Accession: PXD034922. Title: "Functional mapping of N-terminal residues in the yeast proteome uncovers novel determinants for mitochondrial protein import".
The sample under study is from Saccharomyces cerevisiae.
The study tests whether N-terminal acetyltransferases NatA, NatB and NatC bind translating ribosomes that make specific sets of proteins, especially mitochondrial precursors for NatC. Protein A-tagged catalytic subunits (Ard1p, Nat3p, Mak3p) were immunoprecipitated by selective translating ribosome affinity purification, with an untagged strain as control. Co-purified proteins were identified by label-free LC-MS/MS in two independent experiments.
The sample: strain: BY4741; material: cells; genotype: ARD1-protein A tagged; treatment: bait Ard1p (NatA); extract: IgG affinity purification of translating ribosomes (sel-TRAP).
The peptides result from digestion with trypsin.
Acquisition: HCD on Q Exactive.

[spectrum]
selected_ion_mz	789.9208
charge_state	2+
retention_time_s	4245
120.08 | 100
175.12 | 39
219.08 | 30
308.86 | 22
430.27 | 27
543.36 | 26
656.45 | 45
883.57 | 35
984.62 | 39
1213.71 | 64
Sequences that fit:
1. MSFGGDTNLILAALR (0.99)
Chemical formula: C69H115N19O21S | Theoretical neutral mass: 1577.8236 Da | Mass error: +2.2 ppm | Share of listed intensity explained: 95% | Precursor neutral mass: 1577.827 Da | Order taken from the database: M1-S2, G4-D6, N8-L9, A12-L14
Fragment assignments:
120.08  imm(F)
175.12  y1
219.08  b2
430.27  y4
543.36  y5
656.45  y6
883.57  y8
984.62  y9
1213.71  y12